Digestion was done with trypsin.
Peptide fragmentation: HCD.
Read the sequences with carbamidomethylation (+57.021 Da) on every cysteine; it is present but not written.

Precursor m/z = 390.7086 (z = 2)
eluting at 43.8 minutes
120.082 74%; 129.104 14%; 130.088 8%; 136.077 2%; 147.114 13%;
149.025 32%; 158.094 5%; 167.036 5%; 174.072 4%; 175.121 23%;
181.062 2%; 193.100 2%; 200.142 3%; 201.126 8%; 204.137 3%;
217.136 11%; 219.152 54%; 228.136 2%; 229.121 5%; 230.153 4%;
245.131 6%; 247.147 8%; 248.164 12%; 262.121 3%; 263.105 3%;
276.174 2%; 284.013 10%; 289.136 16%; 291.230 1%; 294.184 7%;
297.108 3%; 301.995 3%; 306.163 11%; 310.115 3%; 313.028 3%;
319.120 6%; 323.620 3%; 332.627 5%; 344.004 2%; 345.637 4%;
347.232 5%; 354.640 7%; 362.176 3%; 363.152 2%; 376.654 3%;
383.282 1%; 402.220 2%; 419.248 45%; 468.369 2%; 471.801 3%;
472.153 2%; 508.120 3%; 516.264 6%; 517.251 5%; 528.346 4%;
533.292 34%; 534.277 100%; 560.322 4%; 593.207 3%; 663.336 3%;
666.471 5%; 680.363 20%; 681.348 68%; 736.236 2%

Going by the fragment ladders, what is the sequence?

At charge 2+, a precursor m/z of 390.7086 gives a neutral mass of 779.403 Da.

Start at 19.018 (water plus a proton) and follow the y series from the C-terminus:
y1 175.121: +156.103 = R
y2 306.163: +131.042 = M
y3 419.248: +113.085 = L/I
y4 534.277: +115.029 = maybe D
y5 681.348: +147.071 = F
Delta mass, final y ion to intact peptide (MH+): 99.06 = V

b series, N-terminal end first, starting from the mass of a proton (1.007):
b2 247.147: +246.140 = a gap that fits F + V (order open)
b3 362.176: +115.029 = maybe D
From: last b ion; to: whole peptide (MH+ - H2O); difference: 400.22 = an open gap

Sequence with mass gaps: VF[gap 115.029]LMR. L = Leu or Ile.

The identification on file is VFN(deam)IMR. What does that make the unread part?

N(deam) weighs 115.027, for the gap of 115.029.
Its calculated mass is 779.400 Da, and the precursor gives 779.403.

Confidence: 99%
Assigned peaks: 120.08 (immonium F) | 158.09 (y1-NH3) | 175.12 (y1) | 201.13 (int(N(deam)I-CO)) | 219.15 (a2) | 229.12 (int(N(deam)I)) | 247.15 (b2) | 263.11 (int(FN(deam))) | 289.14 (y2-NH3) | 306.16 (y2) | 362.18 (b3) | 402.22 (y3-NH3) | 419.25 (y3) | 516.26 (y4-H2O) | 517.25 (y4-NH3) | 534.28 (y4) | 681.35 (y5)